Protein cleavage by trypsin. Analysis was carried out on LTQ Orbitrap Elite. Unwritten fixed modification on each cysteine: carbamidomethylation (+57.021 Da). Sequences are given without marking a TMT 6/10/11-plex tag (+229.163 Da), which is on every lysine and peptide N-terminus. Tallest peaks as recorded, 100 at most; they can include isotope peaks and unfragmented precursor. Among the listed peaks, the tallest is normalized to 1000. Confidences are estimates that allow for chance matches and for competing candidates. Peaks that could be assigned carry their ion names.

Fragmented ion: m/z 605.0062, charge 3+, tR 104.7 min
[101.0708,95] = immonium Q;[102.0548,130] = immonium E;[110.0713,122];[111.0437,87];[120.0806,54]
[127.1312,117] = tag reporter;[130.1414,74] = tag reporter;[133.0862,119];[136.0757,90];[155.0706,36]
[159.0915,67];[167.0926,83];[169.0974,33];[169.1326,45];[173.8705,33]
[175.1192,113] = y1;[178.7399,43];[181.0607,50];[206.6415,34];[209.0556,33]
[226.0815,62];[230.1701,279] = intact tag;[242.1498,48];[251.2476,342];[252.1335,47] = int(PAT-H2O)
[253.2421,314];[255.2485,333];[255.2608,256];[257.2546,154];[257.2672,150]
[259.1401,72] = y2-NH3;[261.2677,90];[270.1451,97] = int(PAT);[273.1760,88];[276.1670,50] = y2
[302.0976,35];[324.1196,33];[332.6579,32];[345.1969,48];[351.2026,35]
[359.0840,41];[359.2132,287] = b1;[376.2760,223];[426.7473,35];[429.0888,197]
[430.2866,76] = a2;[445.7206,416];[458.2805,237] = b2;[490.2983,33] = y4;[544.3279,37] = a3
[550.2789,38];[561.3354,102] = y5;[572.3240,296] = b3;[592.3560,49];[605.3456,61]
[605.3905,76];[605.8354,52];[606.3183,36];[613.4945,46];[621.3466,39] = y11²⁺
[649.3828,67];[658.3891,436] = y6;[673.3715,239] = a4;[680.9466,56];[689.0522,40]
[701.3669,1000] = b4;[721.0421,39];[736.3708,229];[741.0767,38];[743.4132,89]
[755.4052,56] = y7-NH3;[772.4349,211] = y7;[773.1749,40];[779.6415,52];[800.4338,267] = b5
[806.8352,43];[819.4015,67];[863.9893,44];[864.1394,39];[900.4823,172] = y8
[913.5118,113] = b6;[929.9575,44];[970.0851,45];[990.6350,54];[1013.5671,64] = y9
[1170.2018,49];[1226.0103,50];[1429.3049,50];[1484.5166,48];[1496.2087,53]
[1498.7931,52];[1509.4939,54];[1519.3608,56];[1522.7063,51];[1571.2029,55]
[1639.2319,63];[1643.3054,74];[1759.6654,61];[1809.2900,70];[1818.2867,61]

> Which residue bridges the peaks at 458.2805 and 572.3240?
The step is 114.0435; asparagine (N) has residue mass 114.0429 and matches it.

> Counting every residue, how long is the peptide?
It contains 14 residues.

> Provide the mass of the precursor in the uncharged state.
1811.997 Da, i.e. (m/z − 1.00728) × 3.

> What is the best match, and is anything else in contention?
EVNEVIQNPATITR, probability 99%

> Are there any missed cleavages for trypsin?
The peptide contains none.

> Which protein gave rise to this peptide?
RBR-type E3 ubiquitin transferase (A0A3Q2G2K5), residues 89 to 102.